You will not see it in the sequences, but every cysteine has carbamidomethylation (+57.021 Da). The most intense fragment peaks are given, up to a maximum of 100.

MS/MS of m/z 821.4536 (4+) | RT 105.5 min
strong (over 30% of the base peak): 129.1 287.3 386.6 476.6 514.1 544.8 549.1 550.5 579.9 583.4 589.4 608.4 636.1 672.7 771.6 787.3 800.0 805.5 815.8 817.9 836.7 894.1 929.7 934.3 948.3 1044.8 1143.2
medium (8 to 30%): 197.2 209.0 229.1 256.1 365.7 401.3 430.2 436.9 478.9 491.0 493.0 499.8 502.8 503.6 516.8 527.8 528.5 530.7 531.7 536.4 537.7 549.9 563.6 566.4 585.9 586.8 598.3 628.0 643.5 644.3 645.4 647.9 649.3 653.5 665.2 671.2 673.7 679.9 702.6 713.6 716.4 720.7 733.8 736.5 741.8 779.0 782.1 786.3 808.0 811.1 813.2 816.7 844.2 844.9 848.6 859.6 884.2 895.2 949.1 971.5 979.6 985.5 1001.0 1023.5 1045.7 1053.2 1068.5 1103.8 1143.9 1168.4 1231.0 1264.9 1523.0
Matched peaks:
401.3,y3 +ILR
530.7,y4 +E
1044.8,y9
636.1,y11++ +LI
894.1,y16++
476.6,b5
287.3,b6++ +P
672.7,b7 +V
771.6,b8 +V
386.6,b8++
549.1,b11++ +LDP
713.6,b14++ +VMV
673.7,b7 isotope
1045.7,y9 isotope
Best hit: HAPGIPVVLDPVMVATSGDRLISQEAVEILR, probability 99%
Elemental formula: C145H244N40O44S | Intensity explained: 20% | Backbone bonds with an ion: 11 of 30 | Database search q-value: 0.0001 | Taxon: Methylorubrum extorquens | Order not fixed by the main ion series: H1-I5, L9-P11, V12-V14, T16-R20, S23-V27, I29-R31

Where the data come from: The analysed material came from Methylorubrum extorquens PA1. The sample was digested using trypsin. MS instrument: Orbitrap Fusion | fragmentation: HCD. Fragments were measured at unit resolution, so match them within 0.5 m/z.